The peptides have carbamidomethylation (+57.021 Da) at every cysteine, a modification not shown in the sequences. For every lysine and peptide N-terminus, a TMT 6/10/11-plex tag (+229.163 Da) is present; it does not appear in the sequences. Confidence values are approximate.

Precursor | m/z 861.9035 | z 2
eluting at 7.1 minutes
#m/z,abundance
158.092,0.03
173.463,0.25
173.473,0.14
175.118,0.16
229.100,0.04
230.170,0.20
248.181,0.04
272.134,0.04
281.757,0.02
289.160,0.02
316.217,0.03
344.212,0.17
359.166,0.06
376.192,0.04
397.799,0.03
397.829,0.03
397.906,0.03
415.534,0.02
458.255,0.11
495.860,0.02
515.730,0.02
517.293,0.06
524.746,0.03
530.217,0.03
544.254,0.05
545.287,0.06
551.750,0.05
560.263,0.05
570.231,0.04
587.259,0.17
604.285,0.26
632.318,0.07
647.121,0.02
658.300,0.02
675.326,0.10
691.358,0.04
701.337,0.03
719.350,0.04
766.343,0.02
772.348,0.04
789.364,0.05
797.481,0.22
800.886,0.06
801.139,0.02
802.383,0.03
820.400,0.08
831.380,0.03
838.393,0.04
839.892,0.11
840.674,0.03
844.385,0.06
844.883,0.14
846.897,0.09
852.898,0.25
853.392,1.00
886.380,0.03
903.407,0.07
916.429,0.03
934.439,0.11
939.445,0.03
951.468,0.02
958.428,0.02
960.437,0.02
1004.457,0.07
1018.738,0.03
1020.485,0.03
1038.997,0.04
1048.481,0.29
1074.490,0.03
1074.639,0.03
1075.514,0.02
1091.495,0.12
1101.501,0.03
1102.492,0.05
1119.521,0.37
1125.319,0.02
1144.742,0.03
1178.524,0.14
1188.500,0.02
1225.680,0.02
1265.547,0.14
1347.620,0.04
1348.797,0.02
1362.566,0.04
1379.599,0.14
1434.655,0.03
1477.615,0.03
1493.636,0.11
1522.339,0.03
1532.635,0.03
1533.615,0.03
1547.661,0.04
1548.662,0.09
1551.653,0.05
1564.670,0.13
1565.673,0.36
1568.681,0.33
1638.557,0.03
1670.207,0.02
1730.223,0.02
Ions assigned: parent-NH3^2 853.392, b9 1119.521, b8 1048.481, y5 604.285, parent-H2O^2 852.898, cleaved tag 230.170, y5-NH3 587.259, b1 344.212, y1 175.118, y11 1178.524, y12 1265.547, y13 1379.599, y10 1091.495, b2 458.255, b7 934.439, y6 675.326, b6 820.400, y9 1004.457, b4 632.318, y8 903.407, b3 545.287, y3-NH3 359.166, a3 517.293, b9-NH3 1102.492, y7 789.364, y3 376.192, a5 691.358, b11 1347.620, b5 719.350, internal-PM 229.100, y2-NH3 272.134, y13-NH3 1362.566, b9-H2O 1101.501, y8-NH3 886.380, b6-H2O 802.383, y1-NH3 158.092, a8 1020.485, b12 1434.655, b5-H2O 701.337, b7-H2O 916.429, a1 316.217, y2 289.160, y6-NH3 658.300
Candidates:
1. NNSSSTNNAPMSNR [0.99]
Modified residues: only the fixed ones; Calculated mass: 1721.7954 Da; Error: -1.7 ppm; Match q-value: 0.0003; Source protein: Uncharacterized protein (CTHT_0033390, G0S5R9); Residues: 255-268; Protein's organism: Chaetomium thermophilum; Neutral mass: 1721.792 Da; Residues the ladder does not order: P10-M11

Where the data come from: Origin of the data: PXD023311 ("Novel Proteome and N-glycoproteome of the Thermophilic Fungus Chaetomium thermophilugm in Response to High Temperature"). In terms of species, the sample is from Thermochaetoides thermophila. Sample conditions: strain: CGMCC 3.17990; material: mycelium; medium: CCM medium; time: 3 days growth; temperature: 30, 50 and 55 °C mixed in one TMT set; fraction: 1. Digest: trypsin. The peptide ions were fragmented by HCD; the mass spectrometer was Q Exactive Plus.